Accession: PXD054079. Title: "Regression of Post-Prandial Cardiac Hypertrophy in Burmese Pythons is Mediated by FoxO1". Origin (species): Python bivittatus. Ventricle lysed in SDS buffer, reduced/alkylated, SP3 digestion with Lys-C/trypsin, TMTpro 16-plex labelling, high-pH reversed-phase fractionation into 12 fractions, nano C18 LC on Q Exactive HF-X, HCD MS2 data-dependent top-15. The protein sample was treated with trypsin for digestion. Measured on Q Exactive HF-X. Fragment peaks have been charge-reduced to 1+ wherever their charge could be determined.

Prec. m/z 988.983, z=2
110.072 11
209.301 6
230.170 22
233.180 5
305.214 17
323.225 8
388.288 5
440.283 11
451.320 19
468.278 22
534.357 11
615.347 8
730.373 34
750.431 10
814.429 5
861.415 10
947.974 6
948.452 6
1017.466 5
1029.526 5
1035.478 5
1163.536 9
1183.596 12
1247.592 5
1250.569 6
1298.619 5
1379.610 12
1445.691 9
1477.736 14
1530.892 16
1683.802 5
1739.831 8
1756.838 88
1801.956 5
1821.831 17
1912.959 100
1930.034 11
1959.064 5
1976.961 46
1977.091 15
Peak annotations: 451.32: y1 +K(tmtpro) | 814.43: y4 +SEM(ox) | 1029.53: y6 +SQ | 1247.59: y8 +MS | 468.28: b1 +(tmtpro)-Y | 615.35: b2 +F | 730.37: b3 +D | 861.42: b4 +M | 948.45: b5 +S | 1035.48: b6 +S | 1163.54: b7 +Q | 1250.57: b8 +S | 1379.61: b9 +E | 534.36: y2-CH4SO | 750.43: y4-CH4SO | 1183.60: y8-CH4SO | 1298.62: y9-CH4SO | 1445.69: y10-CH4SO | 1017.47: b6-H2O | 440.28: a1 | 1976.96: p | 305.21: whole tag
Best match: (tmtpro)-YFDMSSQSEM(ox)K(tmtpro)
Confidence: confident
Mods: a TMTpro tag on the N-terminus, oxidation on M10 and a TMTpro tag on K11; Theoretical neutral mass: 1975.9516 Da; Backbone bonds with an ion: 10 of 10; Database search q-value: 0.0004; Protein: Xin actin-binding repeat-containing protein 2 (XIRP2, A0A9F2R0K0); Position in protein: 1837-1847; Taxon: Python bivittatus; Precursor neutral mass: 1975.951 Da; Order taken from the database: none